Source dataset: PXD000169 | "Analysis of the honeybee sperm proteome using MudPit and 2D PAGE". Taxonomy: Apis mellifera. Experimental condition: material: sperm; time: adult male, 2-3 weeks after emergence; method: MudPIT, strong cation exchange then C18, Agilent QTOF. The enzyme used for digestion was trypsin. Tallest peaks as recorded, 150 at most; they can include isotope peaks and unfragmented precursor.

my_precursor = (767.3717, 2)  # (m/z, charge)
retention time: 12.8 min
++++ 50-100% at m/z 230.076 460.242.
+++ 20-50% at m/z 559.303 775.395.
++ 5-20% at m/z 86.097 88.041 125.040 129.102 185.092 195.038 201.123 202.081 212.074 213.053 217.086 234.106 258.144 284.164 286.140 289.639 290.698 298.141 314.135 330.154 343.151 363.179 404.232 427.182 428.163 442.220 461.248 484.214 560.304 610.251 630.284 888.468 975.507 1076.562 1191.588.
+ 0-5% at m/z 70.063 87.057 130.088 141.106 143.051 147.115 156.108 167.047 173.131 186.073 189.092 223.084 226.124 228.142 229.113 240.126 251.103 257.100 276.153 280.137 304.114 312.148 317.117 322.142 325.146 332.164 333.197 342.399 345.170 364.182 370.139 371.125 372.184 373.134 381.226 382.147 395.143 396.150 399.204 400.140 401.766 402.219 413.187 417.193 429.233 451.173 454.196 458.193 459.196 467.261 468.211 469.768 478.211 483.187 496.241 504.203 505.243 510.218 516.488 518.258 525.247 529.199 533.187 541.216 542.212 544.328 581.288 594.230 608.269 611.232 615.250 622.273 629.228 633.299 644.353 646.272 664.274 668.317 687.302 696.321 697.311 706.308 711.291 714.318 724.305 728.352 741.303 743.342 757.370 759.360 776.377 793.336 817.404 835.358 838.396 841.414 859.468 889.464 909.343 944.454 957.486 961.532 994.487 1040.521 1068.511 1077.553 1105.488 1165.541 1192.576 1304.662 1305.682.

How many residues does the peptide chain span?
Residues: 14.

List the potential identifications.
DNIDTSISEVPSEK [90%]

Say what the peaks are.
70.063 [P immonium], 86.097 [L/I immonium], 87.057 [N immonium], 88.041 [a1], 129.102 [y1-H2O], 130.088 [y1-NH3], 147.115 [y1], 173.131 [internal SI-CO], 185.092 [internal PS], 201.123 [internal SI], 202.081 [a2], 212.074 [b2-H2O], 213.053 [b2-NH3], 217.086 [internal DT], 230.076 [b2], 258.144 [y2-H2O], 276.153 [y2], 284.164 [internal VPS], 304.114 [internal DTS], 314.135 [internal PSE], 325.146 [b3-H2O], 343.151 [b3], 345.170 [y3-H2O], 363.179 [y3], 364.182 [y3 isotope], 417.193 [internal IDTS], 429.233 [internal ISEV], 442.220 [y4-H2O], 458.193 [b4], 460.242 [y4], 461.248 [y4 isotope], 541.216 [b5-H2O], 542.212 [b5-NH3], 559.303 [y5], 560.304 [y5 isotope], 629.228 [b6-NH3], 646.272 [b6], 757.370 [y7-H2O], 759.360 [b7], 775.395 [y7], 888.468 [y8], 889.464 [y8 isotope], 957.486 [y9-H2O], 975.507 [y9], 1076.562 [y10], 1077.553 [y10 isotope], 1191.588 [y11], 1192.576 [y11 isotope], 1304.662 [y12], 1305.682 [y12 isotope]

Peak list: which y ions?
y1, y2, y3, y4, y5, y7, y8, y9, y10, y11 and y12.